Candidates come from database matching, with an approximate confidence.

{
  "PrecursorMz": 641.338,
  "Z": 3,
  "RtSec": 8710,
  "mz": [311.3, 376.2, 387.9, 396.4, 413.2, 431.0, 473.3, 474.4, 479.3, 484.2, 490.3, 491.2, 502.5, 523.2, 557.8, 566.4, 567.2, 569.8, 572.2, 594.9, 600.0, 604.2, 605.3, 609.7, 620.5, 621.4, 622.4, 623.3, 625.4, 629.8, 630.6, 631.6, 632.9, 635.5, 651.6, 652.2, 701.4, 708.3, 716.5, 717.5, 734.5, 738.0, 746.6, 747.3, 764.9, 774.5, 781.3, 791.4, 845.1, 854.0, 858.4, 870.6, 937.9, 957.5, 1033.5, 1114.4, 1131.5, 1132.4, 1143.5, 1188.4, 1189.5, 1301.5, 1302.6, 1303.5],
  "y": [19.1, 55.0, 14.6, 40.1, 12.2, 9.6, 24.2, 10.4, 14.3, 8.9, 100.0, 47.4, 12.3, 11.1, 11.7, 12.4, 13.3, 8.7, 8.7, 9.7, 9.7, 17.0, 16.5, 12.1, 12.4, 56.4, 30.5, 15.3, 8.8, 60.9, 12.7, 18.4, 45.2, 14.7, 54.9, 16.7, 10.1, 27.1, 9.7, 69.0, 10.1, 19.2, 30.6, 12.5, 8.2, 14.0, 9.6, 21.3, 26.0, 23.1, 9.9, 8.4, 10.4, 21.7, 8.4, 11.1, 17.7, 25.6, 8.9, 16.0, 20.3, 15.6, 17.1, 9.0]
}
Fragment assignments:
311.3	y(3)^2
376.2	y(1)
413.2	b(4)-18
473.3	y(2)-17
474.4	y(2)-17 isotope
490.3	y(2)
502.5	y(7)^2
566.4	b(10)^2
594.9	b(11)^2
621.4	y(3)
622.4	y(3) isotope
631.6	y(9)^2
635.5	parent-18^3
651.6	b(12)^2
734.5	y(4)
746.6	y(11)^2
764.9	b(14)-18^2
791.4	y(5)
1131.5	b(10)
1188.4	b(11)
1301.5	b(12)
Proposed sequence: SETITEEELVGLMNK[+229.1629]
Certainty: very strong
Modified residues: a TMT 6/10/11-plex tag on K15
Intensity explained: 41%
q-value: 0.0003
Species: Homo sapiens

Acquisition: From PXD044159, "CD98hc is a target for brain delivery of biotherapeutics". The material is from Homo sapiens. Protein digestion was performed with trypsin. Fragmentation: CID; instrument: Orbitrap Fusion. MS2 resolution: low (0.5 m/z tolerance).